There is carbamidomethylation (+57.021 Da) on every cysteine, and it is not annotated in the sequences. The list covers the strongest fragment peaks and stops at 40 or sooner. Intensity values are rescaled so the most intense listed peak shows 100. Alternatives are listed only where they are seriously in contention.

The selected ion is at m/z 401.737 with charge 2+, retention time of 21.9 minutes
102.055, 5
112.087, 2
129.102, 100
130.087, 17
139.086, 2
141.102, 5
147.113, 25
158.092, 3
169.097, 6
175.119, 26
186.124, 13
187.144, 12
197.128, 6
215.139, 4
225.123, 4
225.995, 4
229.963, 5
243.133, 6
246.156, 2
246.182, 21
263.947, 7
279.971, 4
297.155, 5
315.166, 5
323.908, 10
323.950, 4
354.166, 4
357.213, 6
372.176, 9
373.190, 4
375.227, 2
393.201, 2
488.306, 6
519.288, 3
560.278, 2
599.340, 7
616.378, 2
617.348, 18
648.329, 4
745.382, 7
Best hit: GKELEVK
Posterior probability: 99%
Other possibilities: none found
Matched intensity: 66%
Bonds covered: 5 of 6
Order taken from the database: G1-K2
Fragment annotation: {"y1": 147.113, "y2": 246.182, "y3": 375.227, "y4": 488.306, "y5": 617.348, "b2": 186.124, "b3": 315.166, "y1-H2O": 129.102, "y1-NH3": 130.087, "y3-H2O": 357.213, "y5-H2O": 599.340, "b2-NH3": 169.097, "b3-H2O": 297.155, "int ELE-H2O": 354.166, "int ELE": 372.176, "Imm-E": 102.055}

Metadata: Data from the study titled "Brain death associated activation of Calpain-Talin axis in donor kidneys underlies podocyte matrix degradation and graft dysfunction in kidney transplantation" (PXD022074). The origin of the sample is Homo sapiens. Experimental condition: run type: fraction series; material: kidney cortex biopsy, pooled; fraction: gel slice 04. Peptides were produced with trypsin as the protease. Data were collected on Q Exactive HF.